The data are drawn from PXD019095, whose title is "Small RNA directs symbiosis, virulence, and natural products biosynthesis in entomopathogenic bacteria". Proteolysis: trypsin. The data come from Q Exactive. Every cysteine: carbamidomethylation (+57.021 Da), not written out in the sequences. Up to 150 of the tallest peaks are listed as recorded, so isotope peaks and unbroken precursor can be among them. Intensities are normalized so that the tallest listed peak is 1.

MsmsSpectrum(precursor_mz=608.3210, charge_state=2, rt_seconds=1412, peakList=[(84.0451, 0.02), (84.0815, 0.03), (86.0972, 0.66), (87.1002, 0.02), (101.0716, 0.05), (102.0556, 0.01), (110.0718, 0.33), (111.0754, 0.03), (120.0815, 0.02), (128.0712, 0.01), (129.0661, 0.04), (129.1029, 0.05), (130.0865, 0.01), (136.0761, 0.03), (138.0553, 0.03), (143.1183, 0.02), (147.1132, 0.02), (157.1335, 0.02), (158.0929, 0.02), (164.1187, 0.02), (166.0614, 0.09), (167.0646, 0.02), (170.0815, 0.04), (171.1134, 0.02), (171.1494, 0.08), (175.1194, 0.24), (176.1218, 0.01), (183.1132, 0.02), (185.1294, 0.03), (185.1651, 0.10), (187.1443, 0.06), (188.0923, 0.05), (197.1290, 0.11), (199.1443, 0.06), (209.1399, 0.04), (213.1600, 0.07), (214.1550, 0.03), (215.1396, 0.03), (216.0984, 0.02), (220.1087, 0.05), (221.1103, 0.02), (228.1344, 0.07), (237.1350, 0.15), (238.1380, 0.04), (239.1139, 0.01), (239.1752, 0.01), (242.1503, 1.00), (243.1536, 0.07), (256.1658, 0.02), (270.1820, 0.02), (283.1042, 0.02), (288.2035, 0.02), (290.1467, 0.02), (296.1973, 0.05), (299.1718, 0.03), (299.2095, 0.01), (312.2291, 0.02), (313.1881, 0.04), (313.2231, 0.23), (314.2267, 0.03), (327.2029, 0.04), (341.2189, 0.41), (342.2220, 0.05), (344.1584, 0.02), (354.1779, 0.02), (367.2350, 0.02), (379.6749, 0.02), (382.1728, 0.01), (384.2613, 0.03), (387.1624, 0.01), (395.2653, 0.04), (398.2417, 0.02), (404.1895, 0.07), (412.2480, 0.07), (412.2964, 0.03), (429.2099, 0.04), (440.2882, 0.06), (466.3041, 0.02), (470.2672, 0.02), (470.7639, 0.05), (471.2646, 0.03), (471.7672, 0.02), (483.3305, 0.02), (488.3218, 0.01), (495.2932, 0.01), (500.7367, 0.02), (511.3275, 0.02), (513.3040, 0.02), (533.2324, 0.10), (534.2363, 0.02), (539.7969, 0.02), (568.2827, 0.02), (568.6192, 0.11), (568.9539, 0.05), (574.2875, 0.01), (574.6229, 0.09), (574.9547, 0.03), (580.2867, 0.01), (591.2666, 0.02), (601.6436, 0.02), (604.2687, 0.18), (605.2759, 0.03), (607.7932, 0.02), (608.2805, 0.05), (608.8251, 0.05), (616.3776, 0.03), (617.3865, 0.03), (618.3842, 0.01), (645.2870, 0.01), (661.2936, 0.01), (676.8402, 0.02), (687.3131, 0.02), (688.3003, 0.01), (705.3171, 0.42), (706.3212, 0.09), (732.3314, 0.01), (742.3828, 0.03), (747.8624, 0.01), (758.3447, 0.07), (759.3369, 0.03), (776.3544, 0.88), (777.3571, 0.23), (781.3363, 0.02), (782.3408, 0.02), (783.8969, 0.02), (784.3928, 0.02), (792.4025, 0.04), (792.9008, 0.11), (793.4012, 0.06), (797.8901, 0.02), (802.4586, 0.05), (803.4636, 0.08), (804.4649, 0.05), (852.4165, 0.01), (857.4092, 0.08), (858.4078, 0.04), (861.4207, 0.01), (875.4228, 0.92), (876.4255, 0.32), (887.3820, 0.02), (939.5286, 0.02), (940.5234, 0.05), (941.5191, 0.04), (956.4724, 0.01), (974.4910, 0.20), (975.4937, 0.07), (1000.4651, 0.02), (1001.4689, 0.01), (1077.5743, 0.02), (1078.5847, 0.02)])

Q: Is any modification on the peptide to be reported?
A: No, nothing to report.

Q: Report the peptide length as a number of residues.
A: Residue count: 12.

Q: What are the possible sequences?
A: GALVVATAENDR
Estimated probability: 99%
Other candidates: none found

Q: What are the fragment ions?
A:
| m/z | ion |
|---|---|
| 84.0451 | imm(E-H2O) |
| 86.0972 | imm(L/I) |
| 87.1002 | imm(L/I) M+1 |
| 101.0716 | a2 |
| 102.0556 | imm(E) |
| 129.0661 | b2 |
| 143.1183 | internal VA-CO |
| 157.1335 | internal AL-CO |
| 158.0929 | y1-NH3 |
| 171.1134 | internal VA |
| 171.1494 | internal VV-CO |
| 175.1194 | y1 |
| 176.1218 | y1 M+1 |
| 185.1294 | internal AL |
| 185.1651 | internal LV-CO |
| 199.1443 | internal VV |
| 213.1600 | internal LV |
| 214.1550 | a3 |
| 242.1503 | b3 |
| 243.1536 | b3 M+1 |
| 270.1820 | internal VVA |
| 290.1467 | y2 |
| 312.2291 | internal LVV |
| 313.2231 | a4 |
| 314.2267 | a4 M+1 |
| 341.2189 | b4 |
| 342.2220 | b4 M+1 |
| 344.1584 | y6-H2O^2+ |
| 379.6749 | y7-H2O^2+ |
| 387.1624 | y3-NH3 |
| 404.1895 | y3 |
| 412.2964 | a5 |
| 429.2099 | y8-H2O^2+ |
| 440.2882 | b5 |
| 483.3305 | a6 |
| 511.3275 | b6 |
| 533.2324 | y4 |
| 534.2363 | y4 M+1 |
| 604.2687 | y5 |
| 605.2759 | y5 M+1 |
| 687.3131 | y6-H2O |
| 705.3171 | y6 |
| 706.3212 | y6 M+1 |
| 758.3447 | y7-H2O |
| 759.3369 | y7-H2O M+1 |
| 776.3544 | y7 |
| 777.3571 | y7 M+1 |
| 857.4092 | y8-H2O |
| 858.4078 | y8-H2O M+1 |
| 875.4228 | y8 |
| 876.4255 | y8 M+1 |
| 956.4724 | y9-H2O |
| 974.4910 | y9 |
| 975.4937 | y9 M+1 |
Likely interfering peptide: VHTNQYHHWQSLIR, 3+, precursor 606.98. Ions: b2 237.1350, y2 288.2035, y4 488.3218, b5 580.2867, y5 616.3776, y6 802.4586, y7 939.5286